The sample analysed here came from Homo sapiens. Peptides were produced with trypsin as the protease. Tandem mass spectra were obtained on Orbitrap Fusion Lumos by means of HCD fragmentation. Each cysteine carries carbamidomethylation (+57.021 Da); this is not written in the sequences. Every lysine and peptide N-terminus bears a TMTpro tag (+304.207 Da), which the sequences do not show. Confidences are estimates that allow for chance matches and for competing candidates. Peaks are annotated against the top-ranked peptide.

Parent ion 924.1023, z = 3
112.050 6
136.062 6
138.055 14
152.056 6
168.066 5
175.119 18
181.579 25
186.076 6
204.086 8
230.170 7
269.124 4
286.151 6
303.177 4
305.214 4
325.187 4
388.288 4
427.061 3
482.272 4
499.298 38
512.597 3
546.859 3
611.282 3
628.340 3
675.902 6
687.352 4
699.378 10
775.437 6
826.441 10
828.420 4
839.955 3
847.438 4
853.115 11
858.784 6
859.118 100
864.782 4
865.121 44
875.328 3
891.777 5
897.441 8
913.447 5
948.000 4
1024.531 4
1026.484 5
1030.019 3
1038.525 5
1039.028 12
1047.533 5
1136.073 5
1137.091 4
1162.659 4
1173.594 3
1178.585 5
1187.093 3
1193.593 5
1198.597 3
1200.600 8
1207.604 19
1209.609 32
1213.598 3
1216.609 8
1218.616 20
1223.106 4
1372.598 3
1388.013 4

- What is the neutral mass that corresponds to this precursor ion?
  (m/z − 1.00728) × 3 = 2769.285 Da.

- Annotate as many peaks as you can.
  499.298 is y4 | 175.119 is y1 | 699.378 is y6 | 897.441 is y8-H3PO4 | 286.151 is y2-NH3 | 675.902 is b6++ | 1026.484 is y9-H3PO4 | 303.177 is y2 | 828.420 is y7 | 482.272 is y4-NH3 | 305.214 is cleaved tag | 628.340 is y5 | 546.859 is b4++

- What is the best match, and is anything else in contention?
  KQAREES(ph)EES(ph)EAEPVQR (firm)

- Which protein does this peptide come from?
  HIRA-interacting protein 3 (HIRIP3, Q9BW71), residues 190 to 206.

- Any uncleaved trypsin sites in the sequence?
  2: after K1 and R4.

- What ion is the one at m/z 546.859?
  m/z 546.859 is identified as b4++, representing the first 4 residues (KQAR), charge 2+.